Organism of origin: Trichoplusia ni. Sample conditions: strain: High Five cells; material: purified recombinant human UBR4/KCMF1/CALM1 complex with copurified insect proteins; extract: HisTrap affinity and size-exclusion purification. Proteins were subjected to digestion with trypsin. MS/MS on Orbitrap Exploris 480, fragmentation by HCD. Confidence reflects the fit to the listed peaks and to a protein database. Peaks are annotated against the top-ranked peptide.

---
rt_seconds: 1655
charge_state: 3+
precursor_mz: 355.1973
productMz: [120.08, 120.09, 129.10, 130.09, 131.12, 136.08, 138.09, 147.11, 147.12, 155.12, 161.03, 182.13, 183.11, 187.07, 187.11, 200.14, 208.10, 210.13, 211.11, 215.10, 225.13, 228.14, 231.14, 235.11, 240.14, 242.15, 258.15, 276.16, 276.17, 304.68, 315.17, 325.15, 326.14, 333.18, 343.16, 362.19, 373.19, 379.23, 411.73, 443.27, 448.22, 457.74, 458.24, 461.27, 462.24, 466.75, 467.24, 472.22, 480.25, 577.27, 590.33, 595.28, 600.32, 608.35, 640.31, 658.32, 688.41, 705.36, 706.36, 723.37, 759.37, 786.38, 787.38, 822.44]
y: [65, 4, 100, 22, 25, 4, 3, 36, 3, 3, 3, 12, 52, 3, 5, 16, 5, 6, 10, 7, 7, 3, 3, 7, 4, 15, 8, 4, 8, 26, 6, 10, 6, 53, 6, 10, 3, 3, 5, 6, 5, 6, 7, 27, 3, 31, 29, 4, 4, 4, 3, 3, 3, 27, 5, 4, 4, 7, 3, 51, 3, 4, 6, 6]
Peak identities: 147.11 = y1+, 276.16 = y2+, 333.18 = y3+, 461.27 = y4+, 231.14 = y4++, 608.35 = y5+, 304.68 = y5++, 723.37 = y6+, 362.19 = y6++, 822.44 = y7+, 411.73 = y7++, 242.15 = b2+, 129.10 = y1-H2O+, 130.09 = y1-NH3+, 258.15 = y2-H2O+, 315.17 = y3-H2O+, 443.27 = y4-H2O+, 590.33 = y5-H2O+, 705.36 = y6-H2O+, 466.75 = y8-H2O++, 467.24 = y8-NH3++, 225.13 = b2-NH3+, 187.07 = GE internal, 187.11 = VD-CO internal, 200.14 = QV-CO internal, 215.10 = VD internal, 228.14 = QV internal, 276.17 = FK internal, 343.16 = QVD internal, 448.22 = DFKG internal, 462.24 = FKGE internal, 120.08 = immonium F
Top hit: IQVDFKGEK
Certainty: 99%
Theoretical neutral mass: 1062.5710 Da | Matched intensity: 73% | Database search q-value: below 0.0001 | Order not fixed by the main ion series: I1-Q2